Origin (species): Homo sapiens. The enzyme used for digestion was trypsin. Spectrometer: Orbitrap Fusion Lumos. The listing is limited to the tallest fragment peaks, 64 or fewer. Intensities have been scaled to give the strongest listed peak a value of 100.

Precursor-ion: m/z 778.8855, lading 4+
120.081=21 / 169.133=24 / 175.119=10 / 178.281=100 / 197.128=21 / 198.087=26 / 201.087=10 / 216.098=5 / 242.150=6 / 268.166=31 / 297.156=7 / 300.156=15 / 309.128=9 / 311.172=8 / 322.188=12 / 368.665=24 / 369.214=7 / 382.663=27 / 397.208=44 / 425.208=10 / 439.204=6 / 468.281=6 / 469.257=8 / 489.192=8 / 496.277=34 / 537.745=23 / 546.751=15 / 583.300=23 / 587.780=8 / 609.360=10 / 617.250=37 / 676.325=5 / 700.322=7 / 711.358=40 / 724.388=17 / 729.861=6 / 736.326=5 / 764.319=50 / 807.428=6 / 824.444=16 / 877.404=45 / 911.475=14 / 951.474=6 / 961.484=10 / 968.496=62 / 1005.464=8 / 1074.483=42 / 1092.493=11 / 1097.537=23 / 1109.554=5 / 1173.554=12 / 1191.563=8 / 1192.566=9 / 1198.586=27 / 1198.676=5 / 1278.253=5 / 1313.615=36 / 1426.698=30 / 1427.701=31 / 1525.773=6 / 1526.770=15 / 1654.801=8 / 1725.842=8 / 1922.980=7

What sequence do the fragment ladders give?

Neutral precursor mass: 3111.513 Da, from m/z 778.8855 at charge 4+.

y series from the C-terminal end, starting value H2O + H+ (19.018):
y1 175.119: +156.101 = R
y2 322.188: +147.069 = F
y3 469.257: +147.069 = F
y4 583.300: +114.043 = N
y5 711.358: +128.058 = Q
y6 824.444: +113.086 = L/I
y7 911.475: +87.031 = S
y8 968.496: +57.021 = G
y9 1097.537: +129.041 = E
y10 1198.586: +101.049 = T
y11 1313.615: +115.029 = D
y12 1426.698: +113.083 = L/I
y13 1525.773: +99.075 = V
y14 1654.801: +129.028 = E
y15 1725.842: +71.041 = A
End of the y ladder to MH+: 1386.68 = a gap of unknown composition

b series, N-terminal residue first, counted from a proton (1.007):
b? 489.192: +488.185 = a gap of unknown composition
b? 617.250: +128.058 = Q
b? 764.319: +147.069 = F
b? 877.404: +113.085 = L/I
b? 1005.464: +128.060 = Q
b? 1092.493: +87.029 = S
b? 1191.563: +99.070 = V

Between the cleavages of b 1191.563 and y 1725.842, by the precursor mass: 196.12 = a gap (could be P + V, in either order)

The steps fix [488.185]QFLQSV[196.12]AEVLDTEGSLQNFFR, where a mass stands for residues that they leave open. L is written for L/I.

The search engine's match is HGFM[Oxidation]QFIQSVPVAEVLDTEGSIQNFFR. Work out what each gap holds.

488.185: HGFM[Oxidation], 488.184 by calculation
196.12: PV, 196.121 by calculation
Its calculated mass is 3111.512 Da, and the precursor gives 3111.513.

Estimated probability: 99%
Assigned peaks:
| m/z | ion |
|---|---|
| 175.119 | y1 |
| 322.188 | y2 |
| 469.257 | y3 |
| 583.300 | y4 |
| 711.358 | y5 |
| 824.444 | y6 |
| 911.475 | y7 |
| 968.496 | y8 |
| 1097.537 | y9 |
| 1198.586 | y10 |
| 1313.615 | y11 |
| 1426.698 | y12 |
| 1525.773 | y13 |
| 1654.801 | y14 |
| 1725.842 | y15 |
| 961.484 | y17++ |
| 489.192 | b4 |
| 617.250 | b5 |
| 309.128 | b5++ |
| 764.319 | b6 |
| 382.663 | b6++ |
| 877.404 | b7 |
| 439.204 | b7++ |
| 1005.464 | b8 |
| 1092.493 | b9 |
| 546.751 | b9++ |
| 1191.563 | b10 |
| 729.861 | b13++ |
| 951.474 | y8-NH3 |
| 1109.554 | y20-H2O++ |
| 700.322 | b6-CH4SO |
| 1074.483 | b9-H2O |
| 537.745 | b9-H2O++ |
| 1173.554 | b10-H2O |
| 736.326 | a6 |
| 169.133 | int(VP-CO) |
| 197.128 | int(VP) |
| 198.087 | int(QS-H2O) |
| 201.087 | int(AE) |
| 216.098 | int(QS) |
| 242.150 | int(IQ) |
| 268.166 | int(PVA) |
| 300.156 | int(VAE) |
| 397.208 | int(PVAE) |
| 496.277 | int(PVAEV) |
| 609.360 | int(PVAEVL) |
| 120.081 | imm(F) |
| 1192.566 | b10 iso1 |
| 1427.701 | y12 iso1 |